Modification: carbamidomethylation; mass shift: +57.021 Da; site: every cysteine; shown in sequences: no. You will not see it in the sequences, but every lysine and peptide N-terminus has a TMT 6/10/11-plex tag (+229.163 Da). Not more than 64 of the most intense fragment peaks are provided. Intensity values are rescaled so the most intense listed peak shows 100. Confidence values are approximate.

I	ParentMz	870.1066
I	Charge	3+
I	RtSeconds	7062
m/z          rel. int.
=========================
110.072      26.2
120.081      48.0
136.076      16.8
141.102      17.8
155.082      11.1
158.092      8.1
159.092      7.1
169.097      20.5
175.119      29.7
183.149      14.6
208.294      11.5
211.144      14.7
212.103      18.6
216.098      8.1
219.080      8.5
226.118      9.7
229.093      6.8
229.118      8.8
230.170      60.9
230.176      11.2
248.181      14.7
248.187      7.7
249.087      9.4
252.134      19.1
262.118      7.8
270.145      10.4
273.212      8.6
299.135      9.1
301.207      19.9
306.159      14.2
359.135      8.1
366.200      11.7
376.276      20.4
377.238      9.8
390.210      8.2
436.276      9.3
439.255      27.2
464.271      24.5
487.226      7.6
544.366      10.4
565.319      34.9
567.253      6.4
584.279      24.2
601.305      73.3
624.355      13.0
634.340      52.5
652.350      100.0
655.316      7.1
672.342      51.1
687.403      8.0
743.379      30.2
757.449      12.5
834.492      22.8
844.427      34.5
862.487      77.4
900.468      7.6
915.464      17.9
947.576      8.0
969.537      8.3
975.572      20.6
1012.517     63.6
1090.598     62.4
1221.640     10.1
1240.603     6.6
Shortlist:
- AYTSPLIDMFNNPATAAPNSQR, probability 0.99
Chemical formula: C111[13C]4H179N30[15N]O36S
Calculated mass: 2607.2954 Da
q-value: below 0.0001
Observed mass: 2607.298 Da
Fragment ions: 175.119 [y1], 390.210 [y3], 601.305 [y5], 672.342 [y6], 743.379 [y7], 844.427 [y8], 915.464 [y9], 1012.517 [y10], 1240.603 [y12], 301.207 [b1], 464.271 [b2], 565.319 [b3], 652.350 [b4], 862.487 [b6], 975.572 [b7], 1090.598 [b8], 1221.640 [b9], 158.092 [y1-17], 487.226 [y4-17], 584.279 [y5-17], 655.316 [y6-17], 634.340 [b4-18], 273.212 [a1], 436.276 [a2], 624.355 [a4], 834.492 [a6], 947.576 [a7], 141.102 [PA-28 internal], 169.097 [PA internal], 183.149 [PL-28 internal], 211.144 [PL internal], 212.103 [NP internal], 216.098 [SQ internal], 229.093 [NN internal], 229.118 [ID internal], 252.134 [PAT-18 internal], 262.118 [FN internal], 270.145 [PAT internal], 299.135 [PNS internal], 439.255 [PLID internal], 120.081 [imm(F)], 136.076 [imm(Y)], 230.170 [cleaved tag]

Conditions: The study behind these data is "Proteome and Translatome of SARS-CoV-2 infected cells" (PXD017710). Sample: Homo sapiens. Proteolysis: trypsin. Spectra from Q Exactive HF, fragmentation method HCD.